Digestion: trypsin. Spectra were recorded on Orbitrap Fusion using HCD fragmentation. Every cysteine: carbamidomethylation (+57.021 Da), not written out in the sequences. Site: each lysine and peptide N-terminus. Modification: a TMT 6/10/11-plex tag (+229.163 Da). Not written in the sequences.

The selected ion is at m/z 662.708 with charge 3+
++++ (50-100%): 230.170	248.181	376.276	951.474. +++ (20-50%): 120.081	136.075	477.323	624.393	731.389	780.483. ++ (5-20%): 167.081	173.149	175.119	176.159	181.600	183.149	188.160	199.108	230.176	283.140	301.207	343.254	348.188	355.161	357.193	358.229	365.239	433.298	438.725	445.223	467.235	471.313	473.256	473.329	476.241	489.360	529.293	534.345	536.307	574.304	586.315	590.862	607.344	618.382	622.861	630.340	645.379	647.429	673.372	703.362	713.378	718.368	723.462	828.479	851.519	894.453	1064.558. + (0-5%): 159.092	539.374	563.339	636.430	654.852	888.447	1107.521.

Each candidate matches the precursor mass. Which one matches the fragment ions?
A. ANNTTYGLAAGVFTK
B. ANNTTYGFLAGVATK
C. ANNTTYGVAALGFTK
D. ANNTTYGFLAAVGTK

A; ANNTTYGLAAGVFTK. Ion types: b and y; matched: 13 for A, 9 for B, 9 for C and 9 for D.

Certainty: 0.99
Annotation: {"whole tag": 230.170, "b7+": 951.474, "y1+": 376.276, "y3+": 624.393, "y2+": 477.323, "imm Y": 136.075, "imm F": 120.081, "b5+": 731.389, "y5+": 780.483, "b5-H2O+": 713.378, "b6+": 894.453, "y4+": 723.462, "y6+": 851.519, "b1+": 301.207, "b4+": 630.340, "b8+": 1064.558, "b3+": 529.293}